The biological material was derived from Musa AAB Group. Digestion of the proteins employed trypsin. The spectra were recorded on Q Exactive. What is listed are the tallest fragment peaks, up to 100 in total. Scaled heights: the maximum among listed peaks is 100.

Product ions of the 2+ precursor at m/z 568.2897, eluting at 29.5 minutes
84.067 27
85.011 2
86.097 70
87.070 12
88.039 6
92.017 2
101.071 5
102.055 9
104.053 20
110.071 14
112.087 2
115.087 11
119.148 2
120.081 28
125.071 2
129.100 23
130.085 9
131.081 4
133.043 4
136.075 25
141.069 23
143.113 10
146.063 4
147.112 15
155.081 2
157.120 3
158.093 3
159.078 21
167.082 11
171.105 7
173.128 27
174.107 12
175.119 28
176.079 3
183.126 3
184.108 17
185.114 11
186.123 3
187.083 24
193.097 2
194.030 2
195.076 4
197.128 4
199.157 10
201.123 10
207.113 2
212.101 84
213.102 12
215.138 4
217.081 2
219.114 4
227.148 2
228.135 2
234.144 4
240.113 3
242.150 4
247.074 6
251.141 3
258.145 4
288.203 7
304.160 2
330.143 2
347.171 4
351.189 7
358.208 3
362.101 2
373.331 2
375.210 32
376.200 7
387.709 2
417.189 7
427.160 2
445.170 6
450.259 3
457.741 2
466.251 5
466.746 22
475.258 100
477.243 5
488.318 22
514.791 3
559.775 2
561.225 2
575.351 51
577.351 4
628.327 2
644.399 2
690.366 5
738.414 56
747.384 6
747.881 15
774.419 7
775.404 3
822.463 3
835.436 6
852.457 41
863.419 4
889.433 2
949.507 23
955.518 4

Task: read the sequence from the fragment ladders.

The precursor has m/z 568.2897 and charge 2+, which gives a neutral mass of 1134.565 Da.

y series, C-terminal end first, starting from the mass of water plus a proton (19.018):
y1 175.119: +156.101 = R
y2 288.203: +113.084 = L/I
y4 488.318: +200.115 = tentatively L/I + S, or T + V, order unknown
y5 575.351: +87.033 = S
y6 738.414: +163.063 = Y
y7 852.457: +114.043 = N
y8 949.507: +97.050 = P
Delta mass, final y ion to intact peptide (MH+): 186.07 = tentatively W, or A + D, or E + G, order unknown

Reading, N- to C-terminus: <186.07>PNYS<200.115>LR (unresolved stretches are given as masses). Any L could be I.

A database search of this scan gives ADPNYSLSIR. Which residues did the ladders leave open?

AD accounts for the 186.07 gap (calc. 186.064).
LS accounts for the 200.115 gap (calc. 200.116).
Its calculated mass is 1134.567 Da, and the precursor gives 1134.565.

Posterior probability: 99%
What each peak is: y1 +R at 175.119, y2 +I at 288.203, y4 +LS at 488.318, y5 +S at 575.351, y6 +Y at 738.414, y7 +N at 852.457, y8 +P at 949.507, y8^2 at 475.258, b5 at 561.225, y1-NH3 at 158.093, y3-NH3 at 358.208, y7-NH3 at 835.436, y8-H2O^2 at 466.251, y8-NH3^2 at 466.746, a2 at 159.078, p-NH3^2 at 559.775, SL-CO internal at 173.128, PN-CO internal at 184.108, SL internal at 201.123, PN internal at 212.101, imm(L/I) at 86.097, imm(D) at 88.039, imm(R-NH3) at 112.087, imm(Y) at 136.075